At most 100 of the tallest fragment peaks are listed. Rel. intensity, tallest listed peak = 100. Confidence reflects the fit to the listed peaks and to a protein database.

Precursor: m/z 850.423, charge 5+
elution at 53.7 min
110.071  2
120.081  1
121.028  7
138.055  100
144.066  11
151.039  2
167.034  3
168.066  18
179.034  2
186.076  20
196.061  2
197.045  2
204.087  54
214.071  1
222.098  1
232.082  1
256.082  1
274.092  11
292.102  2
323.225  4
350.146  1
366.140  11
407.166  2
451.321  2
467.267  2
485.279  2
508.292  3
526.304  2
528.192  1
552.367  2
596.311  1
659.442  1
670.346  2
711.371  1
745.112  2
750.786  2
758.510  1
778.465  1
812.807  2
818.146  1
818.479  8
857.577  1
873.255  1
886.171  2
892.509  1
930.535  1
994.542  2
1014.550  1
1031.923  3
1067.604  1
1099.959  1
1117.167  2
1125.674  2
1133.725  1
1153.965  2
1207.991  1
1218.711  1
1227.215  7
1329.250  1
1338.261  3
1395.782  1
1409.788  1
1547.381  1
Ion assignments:
y1: 451.321
y2: 552.367
b3: 659.442
b4: 758.510
b5: 857.577
b7: 1133.725
HexNAc fragment oxonium: 138.055
HexNAc fragment oxonium: 144.066
HexNAc-2H2O oxonium: 168.066
HexNAc-H2O oxonium: 186.076
HexNAc oxonium: 204.087
NeuAc-H2O oxonium: 274.092
NeuAc oxonium: 292.102
HexHexNAc oxonium: 366.140
Hex2HexNAc oxonium: 528.192
Y0+++: 750.786
Y1+++: 818.479
Y2+++: 886.171
Y0++: 1125.674
Y1++: 1227.215
Y3++: 1409.788
imm H: 110.071
Sequence: [+304.2071]-LLQVVYLHSNN[+1995.7301]ITK[+304.2071] via the M+2 peak
Confidence: good
Could also be: none
Elemental formula: C168[13C]14H299N29[15N]4O80
Matched intensity: 78%
Cleavages seen: 6 of 13
Species: Homo sapiens

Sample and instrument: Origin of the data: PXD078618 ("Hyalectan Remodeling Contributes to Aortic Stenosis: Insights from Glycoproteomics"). This sample is of Homo sapiens origin. Recorded for this sample: material: aortic valve leaflet; extract: guanidine HCl extract, glycopeptide enriched (HILIC-Z); multiplexed groups: control valve, noncalcified and calcified regions of diseased valve, pooled reference. Digestion protease: trypsin. Instrument and fragmentation method: Orbitrap Ascend, HCD.